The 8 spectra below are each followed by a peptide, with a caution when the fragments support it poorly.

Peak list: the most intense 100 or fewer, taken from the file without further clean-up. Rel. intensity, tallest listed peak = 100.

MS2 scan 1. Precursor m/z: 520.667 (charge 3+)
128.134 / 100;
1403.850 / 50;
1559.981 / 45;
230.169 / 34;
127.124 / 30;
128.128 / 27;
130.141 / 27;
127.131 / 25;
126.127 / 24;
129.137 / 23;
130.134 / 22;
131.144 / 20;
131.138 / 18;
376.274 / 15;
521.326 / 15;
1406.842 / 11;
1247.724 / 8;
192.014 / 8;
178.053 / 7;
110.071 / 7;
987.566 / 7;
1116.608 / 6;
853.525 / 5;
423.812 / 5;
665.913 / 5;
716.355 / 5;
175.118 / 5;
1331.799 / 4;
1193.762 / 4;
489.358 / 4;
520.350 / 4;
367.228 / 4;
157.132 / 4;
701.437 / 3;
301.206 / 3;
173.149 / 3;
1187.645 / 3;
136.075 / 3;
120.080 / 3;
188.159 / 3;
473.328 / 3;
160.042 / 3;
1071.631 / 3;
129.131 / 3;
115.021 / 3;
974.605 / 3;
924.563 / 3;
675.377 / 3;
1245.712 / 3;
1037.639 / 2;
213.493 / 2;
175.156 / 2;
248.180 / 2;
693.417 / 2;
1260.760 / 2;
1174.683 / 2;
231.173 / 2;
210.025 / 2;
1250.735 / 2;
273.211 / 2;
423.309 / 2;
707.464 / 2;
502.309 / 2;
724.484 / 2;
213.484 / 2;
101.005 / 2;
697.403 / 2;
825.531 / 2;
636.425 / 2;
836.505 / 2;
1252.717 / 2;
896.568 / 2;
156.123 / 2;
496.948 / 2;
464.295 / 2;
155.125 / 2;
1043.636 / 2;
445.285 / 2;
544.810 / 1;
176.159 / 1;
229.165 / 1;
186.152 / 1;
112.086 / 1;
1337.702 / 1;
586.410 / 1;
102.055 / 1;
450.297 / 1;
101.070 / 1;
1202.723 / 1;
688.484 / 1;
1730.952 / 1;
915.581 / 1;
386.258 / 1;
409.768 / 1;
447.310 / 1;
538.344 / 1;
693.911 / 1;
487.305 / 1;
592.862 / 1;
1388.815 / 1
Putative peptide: [TMT6plex]-HK[TMT6plex]EAFLK[TMT6plex]
Confidence: 0.99
Molecular formula: C65[13C]12H125N14[15N]3O16; Share of listed intensity explained: 65%; Precursor neutral mass: 1558.979 Da
Matched peaks: 102.06 = imm(E), 110.07 = imm(H), 120.08 = imm(F), 126.13 = tag reporter, 127.12 = tag reporter, 127.13 = tag reporter, 128.13 = tag reporter, 128.13 = tag reporter, 129.13 = tag reporter, 129.14 = tag reporter, 130.13 = tag reporter, 130.14 = tag reporter, 131.14 = tag reporter, 131.14 = tag reporter, 230.17 = cleaved tag, 231.17 = cleaved tag isotope, 367.23 = b1, 376.27 = y1, 489.36 = y2, 592.86 = b6^2+, 636.43 = y3, 707.46 = y4, 724.48 = b2, 825.53 = a3, 836.51 = y5, 853.53 = b3, 896.57 = a4, 924.56 = b4, 1043.64 = a5, 1071.63 = b5, 1193.76 = y6, 1559.98 = prec

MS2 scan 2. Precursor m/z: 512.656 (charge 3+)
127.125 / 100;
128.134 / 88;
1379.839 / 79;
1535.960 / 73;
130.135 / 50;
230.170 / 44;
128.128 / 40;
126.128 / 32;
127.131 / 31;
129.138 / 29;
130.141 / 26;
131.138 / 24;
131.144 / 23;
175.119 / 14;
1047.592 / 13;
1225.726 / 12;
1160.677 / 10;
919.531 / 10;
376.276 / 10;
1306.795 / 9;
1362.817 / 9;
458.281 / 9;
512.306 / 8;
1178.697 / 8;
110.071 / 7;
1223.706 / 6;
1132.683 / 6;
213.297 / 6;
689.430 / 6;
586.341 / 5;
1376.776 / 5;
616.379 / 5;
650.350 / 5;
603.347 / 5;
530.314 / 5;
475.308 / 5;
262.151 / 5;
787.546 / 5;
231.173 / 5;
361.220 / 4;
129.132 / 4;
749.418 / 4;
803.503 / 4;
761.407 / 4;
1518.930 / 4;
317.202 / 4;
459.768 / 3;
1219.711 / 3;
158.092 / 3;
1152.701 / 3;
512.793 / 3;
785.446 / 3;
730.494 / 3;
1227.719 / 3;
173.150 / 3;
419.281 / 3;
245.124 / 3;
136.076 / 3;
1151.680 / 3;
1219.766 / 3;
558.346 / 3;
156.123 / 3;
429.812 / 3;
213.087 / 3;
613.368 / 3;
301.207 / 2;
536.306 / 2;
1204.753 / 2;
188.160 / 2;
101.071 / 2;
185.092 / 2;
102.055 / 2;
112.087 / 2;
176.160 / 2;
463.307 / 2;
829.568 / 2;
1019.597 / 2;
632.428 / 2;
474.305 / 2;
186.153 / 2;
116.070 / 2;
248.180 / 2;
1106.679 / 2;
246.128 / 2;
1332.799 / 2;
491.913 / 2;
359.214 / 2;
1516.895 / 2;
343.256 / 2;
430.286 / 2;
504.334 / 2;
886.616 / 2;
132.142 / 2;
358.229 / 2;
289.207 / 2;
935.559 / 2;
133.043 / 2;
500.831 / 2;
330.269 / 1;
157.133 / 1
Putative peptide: [TMT6plex]-SLK[TMT6plex]VNC[Carbamidomethyl]K[TMT6plex]
Confidence: 0.90
Molecular formula: C59[13C]12H125N14[15N]3O17S; Share of listed intensity explained: 63%; Precursor neutral mass: 1534.946 Da
Matched peaks: 126.13 = tag reporter, 127.13 = tag reporter, 127.13 = tag reporter, 128.13 = tag reporter, 128.13 = tag reporter, 129.13 = tag reporter, 129.14 = tag reporter, 130.14 = tag reporter, 130.14 = tag reporter, 131.14 = tag reporter, 131.14 = tag reporter, 132.14 = tag reporter isotope, 133.04 = imm(C(cam)), 230.17 = cleaved tag, 231.17 = cleaved tag isotope, 289.21 = a1, 317.20 = b1, 376.28 = y1, 430.29 = b2, 500.83 = b5^2+, 536.31 = y2, 650.35 = y3, 749.42 = y4, 787.55 = b3, 886.62 = b4, 1106.68 = y5, 1160.68 = b6, 1219.77 = y6, 1535.96 = prec

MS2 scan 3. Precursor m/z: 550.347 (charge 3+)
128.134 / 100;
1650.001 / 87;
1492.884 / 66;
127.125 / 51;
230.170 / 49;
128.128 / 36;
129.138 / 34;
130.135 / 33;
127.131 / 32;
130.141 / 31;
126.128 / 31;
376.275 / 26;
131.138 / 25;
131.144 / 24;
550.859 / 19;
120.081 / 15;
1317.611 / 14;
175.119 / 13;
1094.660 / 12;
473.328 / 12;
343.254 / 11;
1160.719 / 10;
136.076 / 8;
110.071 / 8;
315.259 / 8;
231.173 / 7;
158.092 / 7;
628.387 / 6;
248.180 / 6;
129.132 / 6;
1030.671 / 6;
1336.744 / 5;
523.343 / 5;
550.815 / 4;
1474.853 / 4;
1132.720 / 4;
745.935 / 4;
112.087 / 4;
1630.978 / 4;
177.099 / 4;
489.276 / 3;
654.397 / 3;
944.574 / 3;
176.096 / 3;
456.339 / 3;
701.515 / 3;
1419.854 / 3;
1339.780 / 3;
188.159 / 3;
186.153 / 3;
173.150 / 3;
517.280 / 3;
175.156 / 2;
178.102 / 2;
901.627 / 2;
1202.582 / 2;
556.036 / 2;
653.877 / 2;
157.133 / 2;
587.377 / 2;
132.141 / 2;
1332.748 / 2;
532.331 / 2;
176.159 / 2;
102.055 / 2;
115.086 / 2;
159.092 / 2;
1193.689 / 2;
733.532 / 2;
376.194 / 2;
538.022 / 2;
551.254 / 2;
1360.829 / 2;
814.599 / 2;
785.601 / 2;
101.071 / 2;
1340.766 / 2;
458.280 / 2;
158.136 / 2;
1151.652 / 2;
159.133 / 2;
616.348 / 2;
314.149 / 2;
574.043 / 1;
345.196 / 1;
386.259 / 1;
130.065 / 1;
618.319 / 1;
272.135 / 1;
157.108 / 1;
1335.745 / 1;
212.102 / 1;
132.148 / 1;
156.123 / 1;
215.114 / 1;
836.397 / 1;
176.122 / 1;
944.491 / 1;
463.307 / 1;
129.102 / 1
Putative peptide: [TMT6plex]-LLMAEEK[TMT6plex]K[TMT6plex]
Confidence: 0.75
Could also be: [TMT6plex]-LIMAEEK[TMT6plex]K[TMT6plex] (confidence 0.15)
Precursor neutral mass: 1648.019 Da
Matched peaks, assuming the first: 102.06 = imm(E), 126.13 = tag reporter, 127.13 = tag reporter, 127.13 = tag reporter, 128.13 = tag reporter, 128.13 = tag reporter, 129.13 = tag reporter, 129.14 = tag reporter, 130.14 = tag reporter, 130.14 = tag reporter, 131.14 = tag reporter, 131.14 = tag reporter, 132.14 = tag reporter isotope, 132.15 = tag reporter isotope, 230.17 = cleaved tag, 231.17 = cleaved tag isotope, 315.26 = a1, 343.25 = b1, 376.28 = y1, 456.34 = b2, 587.38 = b3, 733.53 = y2, 1193.69 = y6

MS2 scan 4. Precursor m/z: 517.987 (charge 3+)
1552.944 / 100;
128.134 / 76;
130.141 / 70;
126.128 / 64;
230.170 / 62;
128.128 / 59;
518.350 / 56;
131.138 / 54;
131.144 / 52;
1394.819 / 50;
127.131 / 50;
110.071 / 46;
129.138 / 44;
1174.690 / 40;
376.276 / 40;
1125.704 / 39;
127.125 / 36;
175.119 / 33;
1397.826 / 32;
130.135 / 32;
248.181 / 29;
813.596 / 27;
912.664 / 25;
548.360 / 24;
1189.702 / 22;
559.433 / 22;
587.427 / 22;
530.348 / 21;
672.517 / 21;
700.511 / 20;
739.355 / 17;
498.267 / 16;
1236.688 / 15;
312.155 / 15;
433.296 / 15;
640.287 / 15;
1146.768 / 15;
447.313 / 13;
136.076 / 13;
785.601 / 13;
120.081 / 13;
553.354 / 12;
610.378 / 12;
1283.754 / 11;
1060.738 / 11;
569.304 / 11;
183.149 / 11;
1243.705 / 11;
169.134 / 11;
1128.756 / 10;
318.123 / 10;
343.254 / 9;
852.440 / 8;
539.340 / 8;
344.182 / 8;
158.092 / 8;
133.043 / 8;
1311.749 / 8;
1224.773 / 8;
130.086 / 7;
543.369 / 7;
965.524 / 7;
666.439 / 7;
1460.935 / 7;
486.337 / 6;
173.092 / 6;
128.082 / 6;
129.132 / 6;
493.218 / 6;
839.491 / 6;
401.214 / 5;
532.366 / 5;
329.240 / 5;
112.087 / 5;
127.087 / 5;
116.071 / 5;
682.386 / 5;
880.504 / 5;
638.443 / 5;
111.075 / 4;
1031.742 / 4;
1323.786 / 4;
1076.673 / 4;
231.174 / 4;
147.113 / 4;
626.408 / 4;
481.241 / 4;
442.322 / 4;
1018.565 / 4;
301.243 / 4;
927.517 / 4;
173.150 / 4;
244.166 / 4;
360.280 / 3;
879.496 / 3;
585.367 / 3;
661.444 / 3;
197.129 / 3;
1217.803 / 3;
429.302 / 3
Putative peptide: [TMT6plex]-K[TMT6plex]IIVFSAC[Carbamidomethyl]R
Confidence: 0.99
Molecular formula: C65[13C]8H124N16[15N]2O16S; Share of listed intensity explained: 51%; Precursor neutral mass: 1550.939 Da
Matched peaks: 112.09 = imm(R-17), 120.08 = imm(F), 126.13 = tag reporter, 127.13 = tag reporter, 127.13 = tag reporter, 128.13 = tag reporter, 128.13 = tag reporter, 129.13 = tag reporter, 129.14 = tag reporter, 130.14 = tag reporter, 130.14 = tag reporter, 131.14 = tag reporter, 131.14 = tag reporter, 133.04 = imm(C(cam)), 158.09 = y1-17, 175.12 = y1, 230.17 = cleaved tag, 231.17 = cleaved tag isotope, 318.12 = y2-17, 493.22 = y4, 559.43 = a1, 587.43 = b1, 640.29 = y5, 672.52 = a2, 700.51 = b2, 739.36 = y6, 785.60 = a3, 813.60 = b3, 852.44 = y7, 912.66 = b4, 965.52 = y8, 1128.76 = b6-18, 1146.77 = b6, 1217.80 = b7

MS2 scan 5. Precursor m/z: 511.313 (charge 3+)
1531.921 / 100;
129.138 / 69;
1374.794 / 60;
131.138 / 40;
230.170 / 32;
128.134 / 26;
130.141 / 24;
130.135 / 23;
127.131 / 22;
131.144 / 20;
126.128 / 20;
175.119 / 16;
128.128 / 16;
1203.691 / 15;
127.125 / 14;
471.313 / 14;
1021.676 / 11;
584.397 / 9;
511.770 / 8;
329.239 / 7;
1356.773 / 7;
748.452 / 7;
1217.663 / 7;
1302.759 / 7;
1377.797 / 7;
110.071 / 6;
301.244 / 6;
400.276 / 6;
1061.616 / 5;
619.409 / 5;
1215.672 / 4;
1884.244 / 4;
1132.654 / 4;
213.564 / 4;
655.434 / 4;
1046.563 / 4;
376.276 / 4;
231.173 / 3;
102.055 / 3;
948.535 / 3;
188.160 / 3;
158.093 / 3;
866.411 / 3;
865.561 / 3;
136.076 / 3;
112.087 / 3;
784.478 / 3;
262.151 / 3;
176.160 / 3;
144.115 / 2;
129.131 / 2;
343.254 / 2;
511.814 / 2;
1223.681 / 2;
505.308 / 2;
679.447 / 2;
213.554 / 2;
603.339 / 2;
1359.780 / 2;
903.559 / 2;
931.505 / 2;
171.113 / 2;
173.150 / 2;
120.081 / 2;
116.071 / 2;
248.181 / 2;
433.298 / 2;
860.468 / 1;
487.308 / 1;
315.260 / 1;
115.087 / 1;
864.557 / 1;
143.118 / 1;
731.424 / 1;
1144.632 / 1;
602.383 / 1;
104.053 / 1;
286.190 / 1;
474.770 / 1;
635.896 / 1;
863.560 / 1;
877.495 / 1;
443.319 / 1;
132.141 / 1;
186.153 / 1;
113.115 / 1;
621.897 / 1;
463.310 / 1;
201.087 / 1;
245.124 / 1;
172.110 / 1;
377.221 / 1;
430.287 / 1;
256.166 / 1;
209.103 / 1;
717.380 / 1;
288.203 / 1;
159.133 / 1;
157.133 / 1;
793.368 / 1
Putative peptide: [TMT6plex]-VAALAEEK[TMT6plex]SR
Confidence: 0.99
Molecular formula: C61[13C]8H120N16[15N]2O20; Share of listed intensity explained: 73%; Precursor neutral mass: 1530.917 Da
Matched peaks: 102.06 = imm(E), 112.09 = imm(R-17), 126.13 = tag reporter, 127.13 = tag reporter, 127.13 = tag reporter, 128.13 = tag reporter, 128.13 = tag reporter, 129.13 = tag reporter, 129.14 = tag reporter, 130.14 = tag reporter, 130.14 = tag reporter, 131.14 = tag reporter, 131.14 = tag reporter, 132.14 = tag reporter isotope, 158.09 = y1-17, 175.12 = y1, 230.17 = cleaved tag, 231.17 = cleaved tag isotope, 245.12 = y2-17, 256.17 = internal-AAL, 262.15 = y2, 301.24 = a1, 329.24 = b1, 400.28 = b2, 443.32 = a3, 471.31 = b3, 474.77 = y6^2+, 505.31 = prec-18^3+, 584.40 = b4, 602.38 = y3-17, 619.41 = y3, 635.90 = b8^2+, 655.43 = b5, 731.42 = y4-17, 748.45 = y4, 784.48 = b6, 860.47 = y5-17, 877.50 = y5, 931.51 = y6-17, 948.54 = y6, 1061.62 = y7, 1132.65 = y8, 1203.69 = y9, 1531.92 = prec

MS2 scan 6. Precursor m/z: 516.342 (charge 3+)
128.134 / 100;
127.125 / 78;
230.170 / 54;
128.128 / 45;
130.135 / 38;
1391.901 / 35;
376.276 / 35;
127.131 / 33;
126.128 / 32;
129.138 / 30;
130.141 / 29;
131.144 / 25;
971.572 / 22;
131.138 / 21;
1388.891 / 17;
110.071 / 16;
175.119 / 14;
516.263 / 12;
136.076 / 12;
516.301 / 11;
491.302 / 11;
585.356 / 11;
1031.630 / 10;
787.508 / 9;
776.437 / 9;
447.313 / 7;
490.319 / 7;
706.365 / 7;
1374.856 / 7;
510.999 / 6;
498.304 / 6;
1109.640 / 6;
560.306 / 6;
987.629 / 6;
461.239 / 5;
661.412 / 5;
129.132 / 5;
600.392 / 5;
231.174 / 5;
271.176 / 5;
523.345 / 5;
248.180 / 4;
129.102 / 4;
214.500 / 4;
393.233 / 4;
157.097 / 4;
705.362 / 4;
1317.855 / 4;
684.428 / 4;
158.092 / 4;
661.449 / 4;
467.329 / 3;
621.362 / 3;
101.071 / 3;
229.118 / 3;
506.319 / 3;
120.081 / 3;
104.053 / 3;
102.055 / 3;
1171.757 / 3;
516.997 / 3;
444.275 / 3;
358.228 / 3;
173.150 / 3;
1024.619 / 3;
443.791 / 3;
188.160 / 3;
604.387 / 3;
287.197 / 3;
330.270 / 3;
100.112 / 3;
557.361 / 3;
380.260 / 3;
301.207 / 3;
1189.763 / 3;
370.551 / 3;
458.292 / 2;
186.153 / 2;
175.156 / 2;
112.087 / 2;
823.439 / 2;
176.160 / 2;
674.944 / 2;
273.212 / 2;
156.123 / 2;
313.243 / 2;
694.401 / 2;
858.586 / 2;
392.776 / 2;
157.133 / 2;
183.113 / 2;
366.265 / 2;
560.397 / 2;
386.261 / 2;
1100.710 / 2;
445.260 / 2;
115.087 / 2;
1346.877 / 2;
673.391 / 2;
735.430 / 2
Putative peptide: [TMT6plex]-AK[TMT6plex]EVTIAK[TMT6plex]
Confidence: 0.90
Molecular formula: C62[13C]12H130N13[15N]3O18; Share of listed intensity explained: 59%; Precursor neutral mass: 1546.004 Da
Matched peaks: 102.06 = imm(E), 126.13 = tag reporter, 127.13 = tag reporter, 127.13 = tag reporter, 128.13 = tag reporter, 128.13 = tag reporter, 129.13 = tag reporter, 129.14 = tag reporter, 130.14 = tag reporter, 130.14 = tag reporter, 131.14 = tag reporter, 131.14 = tag reporter, 230.17 = cleaved tag, 231.17 = cleaved tag isotope, 273.21 = a1, 301.21 = b1, 376.28 = y1, 443.79 = b4^2+, 447.31 = y2, 560.40 = y3, 661.45 = y4, 787.51 = b3, 987.63 = b5, 1100.71 = b6

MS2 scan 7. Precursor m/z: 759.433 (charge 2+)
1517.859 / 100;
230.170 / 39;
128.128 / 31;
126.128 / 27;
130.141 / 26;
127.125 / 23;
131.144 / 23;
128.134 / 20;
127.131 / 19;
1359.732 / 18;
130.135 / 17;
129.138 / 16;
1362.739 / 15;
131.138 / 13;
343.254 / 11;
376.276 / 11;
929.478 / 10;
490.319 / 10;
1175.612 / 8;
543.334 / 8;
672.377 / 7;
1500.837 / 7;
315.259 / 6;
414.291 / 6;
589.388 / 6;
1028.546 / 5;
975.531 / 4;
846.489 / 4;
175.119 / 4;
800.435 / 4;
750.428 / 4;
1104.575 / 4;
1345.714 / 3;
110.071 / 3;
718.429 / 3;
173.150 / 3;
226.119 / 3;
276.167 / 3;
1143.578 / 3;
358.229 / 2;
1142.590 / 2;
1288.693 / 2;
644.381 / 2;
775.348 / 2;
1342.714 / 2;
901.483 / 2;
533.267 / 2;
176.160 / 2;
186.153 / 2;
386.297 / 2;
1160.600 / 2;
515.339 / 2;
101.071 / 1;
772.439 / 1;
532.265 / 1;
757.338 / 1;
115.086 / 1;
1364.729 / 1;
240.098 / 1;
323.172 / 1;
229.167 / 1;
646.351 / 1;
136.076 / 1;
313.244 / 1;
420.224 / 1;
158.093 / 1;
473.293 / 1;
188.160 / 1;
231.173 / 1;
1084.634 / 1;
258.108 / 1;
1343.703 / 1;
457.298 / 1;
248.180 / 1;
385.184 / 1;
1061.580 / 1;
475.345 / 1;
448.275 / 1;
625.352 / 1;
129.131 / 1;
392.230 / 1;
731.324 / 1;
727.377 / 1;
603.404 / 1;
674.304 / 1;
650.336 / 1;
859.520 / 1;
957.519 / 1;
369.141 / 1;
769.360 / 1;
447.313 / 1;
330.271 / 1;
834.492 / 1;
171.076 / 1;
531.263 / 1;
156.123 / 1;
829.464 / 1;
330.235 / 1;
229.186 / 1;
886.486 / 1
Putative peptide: [TMT6plex]-LAEEQEVNK[TMT6plex]
Confidence: 0.99
Molecular formula: C60[13C]8H114N14[15N]2O22; Share of listed intensity explained: 81%; Precursor neutral mass: 1516.851 Da
Matched peaks: 101.07 = imm(Q), 126.13 = tag reporter, 127.13 = tag reporter, 127.13 = tag reporter, 128.13 = tag reporter, 128.13 = tag reporter, 129.13 = tag reporter, 129.14 = tag reporter, 130.14 = tag reporter, 130.14 = tag reporter, 131.14 = tag reporter, 131.14 = tag reporter, 230.17 = cleaved tag, 231.17 = cleaved tag isotope, 315.26 = a1, 343.25 = b1, 376.28 = y1, 386.30 = a2, 414.29 = b2, 473.29 = y2-17, 490.32 = y2, 515.34 = a3, 543.33 = b3, 589.39 = y3, 644.38 = a4, 672.38 = b4, 718.43 = y4, 750.43 = prec-18^2+, 772.44 = a5, 800.44 = b5, 829.46 = y5-17, 846.49 = y5, 901.48 = a6, 929.48 = b6, 957.52 = y6-18, 975.53 = y6, 1028.55 = b7, 1104.58 = y7, 1142.59 = b8, 1175.61 = y8, 1517.86 = prec

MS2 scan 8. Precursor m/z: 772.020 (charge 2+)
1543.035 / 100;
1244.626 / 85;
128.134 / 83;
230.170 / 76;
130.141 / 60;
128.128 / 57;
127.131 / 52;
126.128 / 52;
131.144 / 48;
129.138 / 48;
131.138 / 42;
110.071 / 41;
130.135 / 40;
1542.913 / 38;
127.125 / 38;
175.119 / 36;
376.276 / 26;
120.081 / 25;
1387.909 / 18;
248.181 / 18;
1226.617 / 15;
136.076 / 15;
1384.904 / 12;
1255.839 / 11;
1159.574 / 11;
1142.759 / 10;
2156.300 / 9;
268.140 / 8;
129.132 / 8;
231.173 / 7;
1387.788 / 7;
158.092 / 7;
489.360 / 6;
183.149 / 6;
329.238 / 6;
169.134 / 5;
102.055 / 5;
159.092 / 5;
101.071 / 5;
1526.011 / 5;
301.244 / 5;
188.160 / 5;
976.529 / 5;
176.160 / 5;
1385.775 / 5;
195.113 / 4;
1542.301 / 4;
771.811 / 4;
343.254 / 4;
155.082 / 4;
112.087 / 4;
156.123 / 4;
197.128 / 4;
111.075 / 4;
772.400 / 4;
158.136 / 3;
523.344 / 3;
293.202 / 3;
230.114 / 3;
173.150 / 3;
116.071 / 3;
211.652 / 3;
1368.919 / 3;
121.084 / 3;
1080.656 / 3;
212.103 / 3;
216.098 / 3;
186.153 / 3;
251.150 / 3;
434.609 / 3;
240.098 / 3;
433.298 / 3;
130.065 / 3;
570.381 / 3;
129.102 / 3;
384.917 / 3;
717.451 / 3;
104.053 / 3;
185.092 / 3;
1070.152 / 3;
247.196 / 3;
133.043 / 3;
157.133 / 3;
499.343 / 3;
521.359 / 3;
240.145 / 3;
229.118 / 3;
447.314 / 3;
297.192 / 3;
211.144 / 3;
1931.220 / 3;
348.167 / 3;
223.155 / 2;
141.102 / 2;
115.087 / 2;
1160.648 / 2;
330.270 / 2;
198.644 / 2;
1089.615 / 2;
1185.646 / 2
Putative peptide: [TMT6plex]-VK[TMT6plex]ELLTLIR
Confidence: 0.90
Molecular formula: C66[13C]8H133N15[15N]2O17; Share of listed intensity explained: 60%; Precursor neutral mass: 1542.025 Da
Matched peaks: 102.06 = imm(E), 112.09 = imm(R-17), 126.13 = tag reporter, 127.13 = tag reporter, 127.13 = tag reporter, 128.13 = tag reporter, 128.13 = tag reporter, 129.13 = tag reporter, 129.14 = tag reporter, 130.14 = tag reporter, 130.14 = tag reporter, 131.14 = tag reporter, 131.14 = tag reporter, 158.09 = y1-17, 175.12 = y1, 230.17 = cleaved tag, 231.17 = cleaved tag isotope, 301.24 = a1, 329.24 = b1, 521.36 = b5^2+, 1142.76 = b6, 1255.84 = b7, 1368.92 = b8, 1543.04 = prec

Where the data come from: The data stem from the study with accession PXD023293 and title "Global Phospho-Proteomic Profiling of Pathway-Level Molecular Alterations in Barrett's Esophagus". The specimen is from Homo sapiens. Digestion protease: trypsin. Spectrometer: Q Exactive HF-X. Fragments with a clear isotope pattern were recalculated as singly charged ions.